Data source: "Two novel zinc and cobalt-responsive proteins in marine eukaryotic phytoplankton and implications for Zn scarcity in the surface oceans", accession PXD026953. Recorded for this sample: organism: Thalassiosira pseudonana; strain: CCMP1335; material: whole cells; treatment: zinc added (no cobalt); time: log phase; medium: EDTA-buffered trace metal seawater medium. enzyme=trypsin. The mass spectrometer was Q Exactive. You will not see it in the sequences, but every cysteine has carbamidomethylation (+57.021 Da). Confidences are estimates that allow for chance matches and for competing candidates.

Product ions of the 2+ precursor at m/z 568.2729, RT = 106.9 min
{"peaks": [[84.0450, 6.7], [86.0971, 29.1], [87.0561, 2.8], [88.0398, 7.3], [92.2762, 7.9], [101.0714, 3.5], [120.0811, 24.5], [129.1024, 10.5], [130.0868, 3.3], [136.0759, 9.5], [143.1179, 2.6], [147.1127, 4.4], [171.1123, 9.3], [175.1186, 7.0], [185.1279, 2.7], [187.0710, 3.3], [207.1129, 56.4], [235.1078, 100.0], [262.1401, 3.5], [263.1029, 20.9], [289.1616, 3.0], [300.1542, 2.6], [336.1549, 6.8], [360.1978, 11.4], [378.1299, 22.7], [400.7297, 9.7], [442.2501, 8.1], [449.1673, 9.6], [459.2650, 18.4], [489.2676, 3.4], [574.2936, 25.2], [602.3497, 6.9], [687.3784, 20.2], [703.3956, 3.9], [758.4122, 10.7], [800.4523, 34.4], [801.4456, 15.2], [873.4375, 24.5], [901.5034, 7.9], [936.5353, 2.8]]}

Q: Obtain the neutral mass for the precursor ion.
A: Result 1134.531 Da; calc: (m/z − 1.00728) × 2.

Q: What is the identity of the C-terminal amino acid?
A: Arginine, R.

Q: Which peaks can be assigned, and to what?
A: 175.1186 [y1 +R] | 289.1616 [y2 +N] | 360.1978 [y3 +A] | 459.2650 [y4 +V] | 574.2936 [y5 +D] | 687.3784 [y6 +L] | 758.4122 [y7 +A] | 873.4375 [y8 +D] | 263.1029 [b2 +DF] | 378.1299 [b3 +D] | 449.1673 [b4 +A] | 88.0398 [a1] | 235.1078 [a2] | 143.1179 [internal-VA-CO] | 171.1123 [internal-VA] | 185.1279 [internal-AL] | 187.0710 [internal-DA] | 300.1542 [internal-DAL] | 86.0971 [immonium L/I] | 87.0561 [immonium N] | 120.0811 [immonium F]

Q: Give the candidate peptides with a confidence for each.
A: DFDALDVANR
Posterior probability: 99%
Looks chimeric with: SFTPTLNIDK, charge 2, m/z 568.30; its peaks: 147.1127 [y1] | 262.1401 [y2] | 336.1549 [b3] | 489.2676 [y4] | 602.3497 [y5] | 703.3956 [y6] | 800.4523 [y7] | 901.5034 [y8]